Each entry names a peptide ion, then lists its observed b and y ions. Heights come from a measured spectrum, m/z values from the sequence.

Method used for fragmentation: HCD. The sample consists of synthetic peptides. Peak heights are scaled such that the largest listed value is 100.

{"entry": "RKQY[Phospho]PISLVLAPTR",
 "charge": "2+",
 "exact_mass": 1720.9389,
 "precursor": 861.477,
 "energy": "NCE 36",
 "mass_to_charge": [175.119,276.167,285.203,373.219,444.257,533.776,557.341,583.310,783.426,856.525,1165.613,1278.697,1309.692,1349.734,1565.845],
 "i": [100,12,65,85,66,19,40,13,12,17,20,36,33,67,13],
 "ion": ["y1","y2","b2","y3","y4","b8 2+","y5","b9 2+","y13 2+","y8","b9","b10","y11","b11","y13"]}

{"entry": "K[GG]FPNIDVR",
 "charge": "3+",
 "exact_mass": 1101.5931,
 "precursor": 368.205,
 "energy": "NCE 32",
 "mass_to_charge": [175.119,274.187,357.201,389.214,390.214,502.298,601.309,616.341,713.394,714.393],
 "i": [20,100,4,24,14,12,3,21,11,4],
 "ion": ["y1","y2","y6 2+","y3","b2","y4","b4","y5","y6","b5"]}

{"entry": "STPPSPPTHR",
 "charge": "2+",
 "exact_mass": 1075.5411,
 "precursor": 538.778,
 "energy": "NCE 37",
 "mass_to_charge": [175.119,189.087,304.169,312.178,347.685,396.212,444.738,510.278,607.331,694.363,791.416,888.469],
 "i": [12,4,68,2,7,37,100,15,48,30,80,19],
 "ion": ["y1","b2","y5 2+","y2","y6 2+","y7 2+","y8 2+","y4","y5","y6","y7","y8"]}

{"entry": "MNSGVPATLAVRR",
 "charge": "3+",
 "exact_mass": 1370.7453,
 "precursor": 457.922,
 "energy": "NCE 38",
 "mass_to_charge": [175.119,246.091,307.708,331.220,358.232,393.751,430.288,442.277,491.811,501.326,520.322,563.838,614.410,620.860,715.457,786.494,883.547],
 "i": [54,8,2,2,5,7,1,100,5,4,8,19,4,13,7,6,19],
 "ion": ["y1","b2","y5 2+","y2","y6 2+","y7 2+","y3","y8 2+","y9 2+","y4","y10 2+","y11 2+","y5","y12 2+","y6","y7","y8"]}

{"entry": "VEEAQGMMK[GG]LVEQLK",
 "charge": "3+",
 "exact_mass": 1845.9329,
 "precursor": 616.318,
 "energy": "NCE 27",
 "mass_to_charge": [147.113,229.118,260.197,358.161,388.255,486.298,517.298,551.818,616.366,645.849,709.878,729.451,745.397,809.918,874.440,971.588,1102.629,1290.691],
 "i": [9,22,4,3,3,4,13,3,100,5,4,17,15,29,20,6,6,6],
 "ion": ["y1","b2","y2","b3","y3","y7 2+","y4","y8 2+","y5","y10 2+","y11 2+","y6","y12 2+","y13 2+","y14 2+","y7","y8","y10"]}

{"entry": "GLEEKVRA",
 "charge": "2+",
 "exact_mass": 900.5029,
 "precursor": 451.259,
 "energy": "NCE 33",
 "mass_to_charge": [171.113,237.163,246.156,300.155,301.685,345.224,366.206,406.735,422.748,429.198,473.319,602.362,656.361,731.405],
 "i": [33,3,11,7,2,24,9,5,13,1,42,71,2,100],
 "ion": ["b2","y4 2+","y2","b3","y5 2+","y3","y6 2+","b7 2+","y7 2+","b4","y4","y5","b6","y6"]}

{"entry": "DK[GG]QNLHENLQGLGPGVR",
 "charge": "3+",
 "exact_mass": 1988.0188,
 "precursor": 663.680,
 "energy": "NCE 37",
 "mass_to_charge": [175.119,214.634,243.145,274.187,331.209,358.172,428.262,485.283,486.231,490.233,547.255,598.367,638.841,655.389,713.358,781.390,783.447,850.417,896.531,979.459,1010.574,1139.617,1276.676],
 "i": [28,6,6,2,6,8,29,67,6,7,4,18,10,100,6,3,40,6,12,5,20,19,6],
 "ion": ["y1","y4 2+","y5 2+","y2","y3","b2","y4","y5","b3","b7 2+","b8 2+","y6","y12 2+","y7","b5","b13 2+","y8","b6","y9","b7","y10","y11","y12"]}

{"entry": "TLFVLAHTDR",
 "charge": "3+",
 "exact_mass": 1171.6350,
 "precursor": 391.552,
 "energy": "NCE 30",
 "mass_to_charge": [175.119,215.139,264.630,290.146,300.148,356.690,391.194,406.225,479.759,528.253,599.290,712.374,811.442],
 "i": [34,23,37,2,21,41,26,20,16,42,78,100,11],
 "ion": ["y1","b2","y4 2+","y2","y5 2+","y6 2+","y3","y7 2+","y8 2+","y4","y5","y6","y7"]}

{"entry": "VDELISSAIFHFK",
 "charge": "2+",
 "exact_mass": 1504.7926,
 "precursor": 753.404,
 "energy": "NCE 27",
 "mass_to_charge": [147.113,215.103,294.181,344.145,431.240,457.229,468.751,525.293,570.313,578.309,581.835,646.356,657.345,691.393,703.869,762.430,815.415,849.462,928.499,936.494,1049.578,1162.662,1212.626,1291.704,1359.694,1406.731],
 "i": [4,28,12,67,16,60,1,6,12,18,5,11,2,11,7,13,3,22,2,100,44,10,3,4,2,2],
 "ion": ["y1","b2","y2","b3","y3","b4","y8 2+","y9 2+","b5","y4","y10 2+","y11 2+","b6","y5","y12 2+","y6","b8","y7","b9","y8","y9","y10","b11","y11","b12","y12"]}